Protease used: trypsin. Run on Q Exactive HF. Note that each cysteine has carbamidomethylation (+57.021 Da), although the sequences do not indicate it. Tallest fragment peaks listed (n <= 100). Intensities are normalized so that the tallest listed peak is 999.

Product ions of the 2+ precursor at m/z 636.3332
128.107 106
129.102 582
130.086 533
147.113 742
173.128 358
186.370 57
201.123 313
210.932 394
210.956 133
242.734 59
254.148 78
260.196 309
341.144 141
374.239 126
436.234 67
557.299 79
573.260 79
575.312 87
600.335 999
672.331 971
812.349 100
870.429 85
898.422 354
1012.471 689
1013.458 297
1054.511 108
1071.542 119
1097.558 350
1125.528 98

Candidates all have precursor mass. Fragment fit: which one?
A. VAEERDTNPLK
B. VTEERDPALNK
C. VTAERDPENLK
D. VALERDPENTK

C, i.e. VTAERDPENLK.

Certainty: confident, 99%
Ion assignments:
147.113	y1+
260.196	y2+
374.239	y3+
600.335	y5+
436.234	y7++
1071.542	y9+
201.123	b2+
557.299	b5+
672.331	b6+
898.422	b8+
1012.471	b9+
129.102	y1-H2O+
130.086	y1-NH3+
1054.511	y9-NH3+
254.148	b3-H2O+
173.128	a2+
870.429	a8+
341.144	internal PEN
1013.458	b9+ isotope